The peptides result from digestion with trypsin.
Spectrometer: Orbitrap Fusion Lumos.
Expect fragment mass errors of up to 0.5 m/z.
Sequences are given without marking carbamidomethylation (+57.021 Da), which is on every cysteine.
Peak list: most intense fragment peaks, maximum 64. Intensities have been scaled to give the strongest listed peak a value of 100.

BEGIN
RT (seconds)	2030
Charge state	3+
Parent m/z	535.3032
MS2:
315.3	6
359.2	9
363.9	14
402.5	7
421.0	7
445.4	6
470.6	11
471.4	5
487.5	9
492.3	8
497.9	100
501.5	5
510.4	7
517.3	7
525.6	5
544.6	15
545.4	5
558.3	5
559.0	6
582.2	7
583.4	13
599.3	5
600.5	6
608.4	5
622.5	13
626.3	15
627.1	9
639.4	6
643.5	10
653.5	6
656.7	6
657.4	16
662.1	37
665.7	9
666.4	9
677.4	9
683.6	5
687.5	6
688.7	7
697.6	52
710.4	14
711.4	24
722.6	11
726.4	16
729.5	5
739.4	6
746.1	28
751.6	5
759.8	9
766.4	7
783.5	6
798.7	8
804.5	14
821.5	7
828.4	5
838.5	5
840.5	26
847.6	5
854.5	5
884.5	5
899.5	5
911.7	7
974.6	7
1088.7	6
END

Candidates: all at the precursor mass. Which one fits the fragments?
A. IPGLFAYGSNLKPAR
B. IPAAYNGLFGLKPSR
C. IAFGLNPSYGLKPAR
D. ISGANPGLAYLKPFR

Choice B, IPAAYNGLFGLKPSR. In terms of matched b and y ions, the counts are 4 for A, 14 for B, 6 for C and 2 for D.

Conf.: secure
Labelled peaks: 359.2: y3; 487.5: y4; 600.5: y5; 657.4: y6; 804.5: y7; 974.6: y9; 1088.7: y10; 363.9: y10³⁺; 626.3: y11²⁺; 662.1: y12²⁺; 697.6: y13²⁺; 746.1: y14²⁺; 497.9: y14³⁺; 687.5: b7; 583.4: y5-NH3; 639.4: y6-H2O